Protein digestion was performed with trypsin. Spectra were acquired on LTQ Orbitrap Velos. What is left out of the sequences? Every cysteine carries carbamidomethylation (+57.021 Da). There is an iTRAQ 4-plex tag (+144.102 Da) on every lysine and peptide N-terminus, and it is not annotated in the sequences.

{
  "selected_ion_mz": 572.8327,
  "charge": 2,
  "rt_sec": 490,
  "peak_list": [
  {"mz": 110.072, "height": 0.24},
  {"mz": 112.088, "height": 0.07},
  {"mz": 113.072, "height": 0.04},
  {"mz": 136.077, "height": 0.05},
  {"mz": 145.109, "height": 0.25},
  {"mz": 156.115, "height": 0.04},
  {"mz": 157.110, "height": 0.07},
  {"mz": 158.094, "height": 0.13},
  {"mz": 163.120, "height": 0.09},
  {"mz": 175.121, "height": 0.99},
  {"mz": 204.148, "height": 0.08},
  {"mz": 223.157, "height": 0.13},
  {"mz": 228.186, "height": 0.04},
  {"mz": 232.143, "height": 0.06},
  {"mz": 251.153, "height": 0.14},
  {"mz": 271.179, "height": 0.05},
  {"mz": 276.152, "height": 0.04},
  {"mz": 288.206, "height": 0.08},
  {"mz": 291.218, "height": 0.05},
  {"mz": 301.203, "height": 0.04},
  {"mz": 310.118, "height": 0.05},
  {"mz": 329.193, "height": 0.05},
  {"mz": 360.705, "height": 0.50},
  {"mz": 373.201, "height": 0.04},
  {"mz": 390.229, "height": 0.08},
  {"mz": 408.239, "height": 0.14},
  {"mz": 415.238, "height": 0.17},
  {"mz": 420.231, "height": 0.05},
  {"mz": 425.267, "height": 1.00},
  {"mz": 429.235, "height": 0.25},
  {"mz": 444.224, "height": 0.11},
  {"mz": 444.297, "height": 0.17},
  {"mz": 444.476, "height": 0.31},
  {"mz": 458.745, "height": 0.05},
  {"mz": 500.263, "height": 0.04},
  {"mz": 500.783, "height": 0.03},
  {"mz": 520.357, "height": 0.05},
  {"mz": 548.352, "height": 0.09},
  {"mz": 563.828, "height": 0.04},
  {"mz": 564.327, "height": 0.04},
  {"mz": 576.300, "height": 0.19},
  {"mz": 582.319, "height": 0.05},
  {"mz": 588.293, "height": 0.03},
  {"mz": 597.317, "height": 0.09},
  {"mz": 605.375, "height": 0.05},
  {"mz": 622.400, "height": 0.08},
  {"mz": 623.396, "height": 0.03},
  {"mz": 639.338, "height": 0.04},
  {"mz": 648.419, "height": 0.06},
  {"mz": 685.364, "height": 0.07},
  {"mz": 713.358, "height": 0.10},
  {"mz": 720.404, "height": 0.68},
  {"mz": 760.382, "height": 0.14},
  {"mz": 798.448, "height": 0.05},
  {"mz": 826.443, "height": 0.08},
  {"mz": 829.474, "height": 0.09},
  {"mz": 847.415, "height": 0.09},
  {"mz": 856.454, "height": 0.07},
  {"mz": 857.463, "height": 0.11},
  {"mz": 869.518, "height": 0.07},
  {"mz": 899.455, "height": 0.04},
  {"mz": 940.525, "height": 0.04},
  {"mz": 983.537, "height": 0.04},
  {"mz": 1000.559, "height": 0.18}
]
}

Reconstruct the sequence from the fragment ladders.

With a charge of 2+, the precursor at m/z 572.8327 amounts to 1143.651 Da as a neutral molecule.

For the y series, read from the C-terminus and start from water plus a proton (19.018):
y1 175.121: +156.103 = R
y2 288.206: +113.085 = L/I
y3 425.267: +137.061 = H
y5 597.317: +172.050 = a gap (could be D + G, in either order)
y6 869.518: +272.201 = K(+144.10)
Whole peptide (MH+) minus the last y ion: 275.14 = M with the terminal +144.10

b ions, from the N-terminus, starting at a proton (1.007):
b1 276.152: +275.145 = M with the terminal +144.10
b2 548.352: +272.200 = K(+144.10)
b3 605.375: +57.023 = G
b4 720.404: +115.029 = D
b5 857.463: +137.059 = H
Remainder from the last b ion to MH+ minus water: 269.18 = a gap (could be L/I + R, in either order)

For the matched peptide, MKGDHLR, the calculated mass is 1143.643 Da. The mass differences alone cannot distinguish L from I.

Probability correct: 0.99
Labelled peaks: 175.121: y1, 288.206: y2, 425.267: y3, 597.317: y5, 869.518: y6, 276.152: b1, 548.352: b2, 605.375: b3, 720.404: b4, 360.705: b4++, 857.463: b5, 429.235: b5++, 157.110: y1-H2O, 158.094: y1-NH3, 271.179: y2-NH3, 408.239: y3-NH3, 420.231: b5-H2O++, 520.357: a2, 829.474: a5, 563.828: precursor-H2O++, 564.327: precursor-NH3++, 223.157: HL-CO internal, 251.153: HL internal, 310.118: GDH internal, 582.319: KGDH internal, 110.072: immonium H, 112.088: immonium R-NH3